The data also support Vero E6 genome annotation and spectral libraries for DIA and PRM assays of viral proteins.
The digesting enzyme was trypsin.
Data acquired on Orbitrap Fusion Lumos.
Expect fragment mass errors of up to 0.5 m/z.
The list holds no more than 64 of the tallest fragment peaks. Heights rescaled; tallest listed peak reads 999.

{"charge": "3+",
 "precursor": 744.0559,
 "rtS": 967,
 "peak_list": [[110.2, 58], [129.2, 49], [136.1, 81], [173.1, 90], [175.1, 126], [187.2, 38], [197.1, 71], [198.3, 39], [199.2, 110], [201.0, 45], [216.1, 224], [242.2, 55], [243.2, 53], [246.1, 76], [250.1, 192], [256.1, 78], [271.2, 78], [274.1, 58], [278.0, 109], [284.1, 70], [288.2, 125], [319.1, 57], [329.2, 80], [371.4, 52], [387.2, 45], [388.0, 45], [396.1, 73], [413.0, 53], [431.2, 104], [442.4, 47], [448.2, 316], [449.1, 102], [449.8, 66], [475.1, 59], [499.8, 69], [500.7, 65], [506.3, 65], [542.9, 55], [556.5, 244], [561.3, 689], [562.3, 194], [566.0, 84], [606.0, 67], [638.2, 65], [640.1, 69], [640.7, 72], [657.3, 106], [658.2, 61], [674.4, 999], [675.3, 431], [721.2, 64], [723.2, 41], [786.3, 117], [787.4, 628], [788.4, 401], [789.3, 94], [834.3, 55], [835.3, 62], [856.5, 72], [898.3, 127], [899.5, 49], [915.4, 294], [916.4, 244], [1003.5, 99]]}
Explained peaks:
mz,ion
175.1,y1+
288.2,y2+
448.2,y3+
561.3,y4+
674.4,y5+
278.0,b2+
657.3,b5+
329.2,b5++
786.3,b6+
835.3,b14++
271.2,y2-NH3+
431.2,y3-NH3+
898.3,b7-NH3+
556.5,b9-H2O++
250.1,a2+
787.4,y6+ or y13++
915.4,b7+ or y7+
110.2,imm. H
136.1,imm. Y
449.1,y3+ M+1
562.3,y4+ M+1
675.3,y5+ M+1
Sequence: NYLEHEELTVSQLLLC[Carbamidomethyl]LR
Reliability: 99%
Molecular formula: C98H160N26O31S
Calculated mass: 2229.1464 Da
Bonds covered: 8 of 17
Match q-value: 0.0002
Precursor neutral mass: 2229.146 Da
Residues the ladder does not order: N1-Y2, L3-H5, E7-L13